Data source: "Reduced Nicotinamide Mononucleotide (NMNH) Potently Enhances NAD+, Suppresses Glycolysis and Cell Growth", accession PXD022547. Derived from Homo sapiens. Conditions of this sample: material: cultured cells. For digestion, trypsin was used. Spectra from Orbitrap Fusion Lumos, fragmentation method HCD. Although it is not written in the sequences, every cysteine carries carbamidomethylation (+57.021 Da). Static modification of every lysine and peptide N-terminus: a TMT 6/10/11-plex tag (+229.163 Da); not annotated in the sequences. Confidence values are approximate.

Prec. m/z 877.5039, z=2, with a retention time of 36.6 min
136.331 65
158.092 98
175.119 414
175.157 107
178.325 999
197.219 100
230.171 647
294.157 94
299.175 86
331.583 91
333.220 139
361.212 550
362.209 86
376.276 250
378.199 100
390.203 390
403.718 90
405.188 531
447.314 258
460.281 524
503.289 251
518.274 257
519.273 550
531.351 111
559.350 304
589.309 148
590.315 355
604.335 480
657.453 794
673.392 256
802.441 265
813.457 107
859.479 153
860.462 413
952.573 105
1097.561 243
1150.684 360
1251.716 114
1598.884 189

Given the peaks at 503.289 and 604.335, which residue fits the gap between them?
They sit 101.046 apart, and that matches threonine (T) (residue mass 101.048).

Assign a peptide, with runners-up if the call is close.
CITPTGTHPLAK, probability 0.99

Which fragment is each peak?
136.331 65 ?
158.092 98 ?
175.119 414 ?
175.157 107 ?
178.325 999 ?
197.219 100 ?
230.171 647 cleaved tag
294.157 94 ?
299.175 86 ?
331.583 91 ?
333.220 139 ?
361.212 550 ?
362.209 86 a1
376.276 250 y1
378.199 100 ?
390.203 390 b1
403.718 90 ?
405.188 531 ?
447.314 258 y2
460.281 524 ?
503.289 251 b2
518.274 257 ?
519.273 550 ?
531.351 111 ?
559.350 304 ?
589.309 148 ?
590.315 355 ?
604.335 480 b3
657.453 794 y4
673.392 256 ?
802.441 265 b5
813.457 107 ?
859.479 153 ?
860.462 413 ?
952.573 105 y7
1097.561 243 b8
1150.684 360 y9
1251.716 114 y10
1598.884 189 ?

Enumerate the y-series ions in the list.
y1, y2, y4, y7, y9 and y10.

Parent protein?
Progranulin (GRN, P28799), residues 178 to 189.